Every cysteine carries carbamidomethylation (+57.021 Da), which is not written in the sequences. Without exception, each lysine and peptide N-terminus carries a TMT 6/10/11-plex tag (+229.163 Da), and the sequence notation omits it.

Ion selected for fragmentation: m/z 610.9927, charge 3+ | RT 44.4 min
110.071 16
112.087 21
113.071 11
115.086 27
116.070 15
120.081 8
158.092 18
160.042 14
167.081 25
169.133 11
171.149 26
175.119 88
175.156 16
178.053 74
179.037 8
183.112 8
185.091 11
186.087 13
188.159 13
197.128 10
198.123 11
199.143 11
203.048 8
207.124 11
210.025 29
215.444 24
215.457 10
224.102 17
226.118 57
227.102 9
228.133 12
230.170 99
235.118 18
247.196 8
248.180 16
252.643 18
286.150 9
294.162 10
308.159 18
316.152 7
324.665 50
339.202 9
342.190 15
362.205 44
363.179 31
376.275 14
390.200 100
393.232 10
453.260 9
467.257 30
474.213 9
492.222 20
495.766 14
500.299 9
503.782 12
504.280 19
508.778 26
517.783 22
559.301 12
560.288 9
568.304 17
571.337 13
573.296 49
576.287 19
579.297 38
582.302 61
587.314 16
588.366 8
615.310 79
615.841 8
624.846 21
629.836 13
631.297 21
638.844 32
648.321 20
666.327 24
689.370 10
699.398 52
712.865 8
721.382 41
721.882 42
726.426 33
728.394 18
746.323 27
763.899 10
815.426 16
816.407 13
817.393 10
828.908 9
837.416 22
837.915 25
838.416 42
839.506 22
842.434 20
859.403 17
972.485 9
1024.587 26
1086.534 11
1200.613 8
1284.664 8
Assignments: y1 175.119; y3 363.179; y4 492.222; y5 648.321; y5²⁺ 324.665; y12²⁺ 721.382; b1 390.200; b3 615.310; b4 728.394; b5 842.434; y1-NH3 158.092; y4-H2O 474.213; y5-NH3 631.297; y5-NH3²⁺ 316.152; y6-NH3 746.323; y7-NH3 859.403; y8-NH3 972.485; y9-NH3 1086.534; y12-NH3²⁺ 712.865; a1 362.205; a3 587.314; int PQI 339.202; immonium R-NH3 112.087; intact tag 230.170; y12²⁺ iso1 721.882
Best match: CPQINLIDREGMR, probability 90%
Calculated monoisotopic mass: 1829.9443 Da
Error: +6.5 ppm
Backbone bonds with an ion: 8 of 12
Neutral mass: 1829.956 Da
Residues whose order the peaks leave open: P2-Q3, L6-D8, G11-M12

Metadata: Peptides were produced with trypsin as the protease.